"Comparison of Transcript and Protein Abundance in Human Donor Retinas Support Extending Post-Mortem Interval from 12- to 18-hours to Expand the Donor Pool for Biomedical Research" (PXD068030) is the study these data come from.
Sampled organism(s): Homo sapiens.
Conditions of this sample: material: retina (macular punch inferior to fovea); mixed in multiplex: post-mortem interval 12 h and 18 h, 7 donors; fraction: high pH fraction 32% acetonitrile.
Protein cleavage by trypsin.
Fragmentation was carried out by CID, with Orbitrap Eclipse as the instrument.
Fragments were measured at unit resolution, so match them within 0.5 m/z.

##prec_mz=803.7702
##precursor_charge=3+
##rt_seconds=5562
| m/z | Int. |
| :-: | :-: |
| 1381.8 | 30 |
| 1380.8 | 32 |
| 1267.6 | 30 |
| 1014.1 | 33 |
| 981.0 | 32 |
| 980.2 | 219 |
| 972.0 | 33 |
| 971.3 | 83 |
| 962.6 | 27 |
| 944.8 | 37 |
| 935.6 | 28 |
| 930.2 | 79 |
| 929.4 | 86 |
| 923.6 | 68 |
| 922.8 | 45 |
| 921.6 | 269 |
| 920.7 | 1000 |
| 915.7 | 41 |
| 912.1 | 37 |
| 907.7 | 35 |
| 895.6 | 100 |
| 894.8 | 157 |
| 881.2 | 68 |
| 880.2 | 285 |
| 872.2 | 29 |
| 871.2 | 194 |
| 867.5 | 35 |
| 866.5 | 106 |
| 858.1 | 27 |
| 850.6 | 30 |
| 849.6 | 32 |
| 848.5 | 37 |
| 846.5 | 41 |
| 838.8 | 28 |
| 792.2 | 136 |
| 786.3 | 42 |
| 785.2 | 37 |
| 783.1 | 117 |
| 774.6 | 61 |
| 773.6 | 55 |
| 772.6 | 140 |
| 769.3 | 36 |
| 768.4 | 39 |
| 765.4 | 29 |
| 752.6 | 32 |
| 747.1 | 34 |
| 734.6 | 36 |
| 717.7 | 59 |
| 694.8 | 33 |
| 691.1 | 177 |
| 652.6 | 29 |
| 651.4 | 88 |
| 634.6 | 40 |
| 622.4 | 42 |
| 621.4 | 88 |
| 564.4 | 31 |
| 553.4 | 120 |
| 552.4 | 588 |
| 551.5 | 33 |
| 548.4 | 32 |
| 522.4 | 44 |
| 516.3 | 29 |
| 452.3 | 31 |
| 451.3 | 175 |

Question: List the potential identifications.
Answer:
  (+304.21)-LWADTFGGDLYNTVTK(+304.21) (0.99)

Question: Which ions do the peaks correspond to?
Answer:
451.3: y1+
452.3: y1+ iso1
552.4: y2+
553.4: y2+ iso1
651.4: y3+
652.6: y3+ iso1
691.1: b10++
752.6: y4+
772.6: b11++
848.5: y5-H2O+
866.5: y5+
867.5: y5+ iso1
871.2: b13-H2O++
880.2: b13++
894.8: y14-H2O++ or y14-NH3++
920.7: b14-H2O++
929.4: b14++
971.3: b15-H2O++
980.2: b15++
1267.6: b9+
1380.8: b10+
1381.8: b10+ iso1

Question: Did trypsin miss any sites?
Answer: No missed sites.

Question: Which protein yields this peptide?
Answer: Voltage-dependent calcium channel subunit alpha-2/delta-4 (CACNA2D4, Q7Z3S7), residues 79 to 94.